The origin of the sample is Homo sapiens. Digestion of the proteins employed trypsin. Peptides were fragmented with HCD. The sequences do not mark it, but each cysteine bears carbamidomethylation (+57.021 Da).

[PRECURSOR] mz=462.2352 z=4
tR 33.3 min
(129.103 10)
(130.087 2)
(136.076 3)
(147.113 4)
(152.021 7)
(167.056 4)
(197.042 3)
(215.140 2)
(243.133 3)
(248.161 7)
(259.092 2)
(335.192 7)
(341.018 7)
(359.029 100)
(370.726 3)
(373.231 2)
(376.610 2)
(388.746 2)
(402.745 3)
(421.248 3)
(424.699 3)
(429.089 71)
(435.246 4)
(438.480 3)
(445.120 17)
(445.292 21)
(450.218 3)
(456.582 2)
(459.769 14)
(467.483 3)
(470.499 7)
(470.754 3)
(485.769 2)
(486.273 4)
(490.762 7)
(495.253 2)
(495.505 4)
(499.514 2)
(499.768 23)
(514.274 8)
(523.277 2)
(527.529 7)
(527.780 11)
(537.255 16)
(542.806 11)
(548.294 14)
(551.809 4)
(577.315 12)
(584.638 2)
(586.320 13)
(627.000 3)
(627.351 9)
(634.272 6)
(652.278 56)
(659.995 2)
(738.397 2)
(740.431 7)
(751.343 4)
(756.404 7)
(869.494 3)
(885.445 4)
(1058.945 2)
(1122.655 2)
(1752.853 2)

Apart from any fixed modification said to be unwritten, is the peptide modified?
No, none.

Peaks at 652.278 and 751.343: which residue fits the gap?
The gap is 99.065, which matches valine (V), residue mass 99.068.

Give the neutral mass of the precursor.
1844.912 Da, calculated as (m/z − 1.00728) × 4.

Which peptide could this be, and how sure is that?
{"RKNDILEEPVDSDSTK": "99%"}

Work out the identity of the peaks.
129.103 (y1-H2O); 130.087 (y1-NH3); 147.113 (y1); 248.161 (y2); 335.192 (y3); 370.726 (b6²⁺); 424.699 (y8²⁺); 435.246 (b7²⁺); 450.218 (y4); 490.762 (b8-H2O²⁺); 499.768 (b8²⁺); 514.274 (b4); 537.255 (y5); 548.294 (b9²⁺); 627.351 (b5); 634.272 (y6-H2O); 652.278 (y6); 740.431 (b6); 751.343 (y7); 869.494 (b7)